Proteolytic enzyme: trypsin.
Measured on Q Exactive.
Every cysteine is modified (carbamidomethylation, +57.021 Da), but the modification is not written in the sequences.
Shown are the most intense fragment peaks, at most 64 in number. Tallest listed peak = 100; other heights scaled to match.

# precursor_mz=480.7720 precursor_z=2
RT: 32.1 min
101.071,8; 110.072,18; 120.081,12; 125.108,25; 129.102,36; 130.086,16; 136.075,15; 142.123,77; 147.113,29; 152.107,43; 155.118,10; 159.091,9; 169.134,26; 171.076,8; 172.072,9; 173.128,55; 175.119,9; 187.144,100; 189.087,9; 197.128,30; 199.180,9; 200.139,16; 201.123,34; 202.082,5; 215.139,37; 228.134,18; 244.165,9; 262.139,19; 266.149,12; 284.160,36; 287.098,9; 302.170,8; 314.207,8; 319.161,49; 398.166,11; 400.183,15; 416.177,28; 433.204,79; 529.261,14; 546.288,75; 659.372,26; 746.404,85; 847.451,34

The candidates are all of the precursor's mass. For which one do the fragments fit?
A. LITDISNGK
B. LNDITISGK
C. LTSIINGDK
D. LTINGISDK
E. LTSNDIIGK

C fits best. The counts of b and y ions that match are 2 for A, 3 for B, 10 for C, 5 for D and 6 for E.

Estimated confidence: high
Ions assigned: y1-H2O at 129.102 | y1-NH3 at 130.086 | y1 at 147.113 | internal TS-H2O at 171.076 | internal NG at 172.072 | internal SI-CO at 173.128 | a2 at 187.144 | internal TS at 189.087 | b2-H2O at 197.128 | internal IN-CO at 200.139 | internal SI at 201.123 | b2 at 215.139 | internal IN at 228.134 | y2 at 262.139 | b3-H2O at 284.160 | internal NGD at 287.098 | b3 at 302.170 | internal SII at 314.207 | y3 at 319.161 | internal INGD at 400.183 | y4-NH3 at 416.177 | y4 at 433.204 | y5-NH3 at 529.261 | y5 at 546.288 | y6 at 659.372 | y7 at 746.404 | y8 at 847.451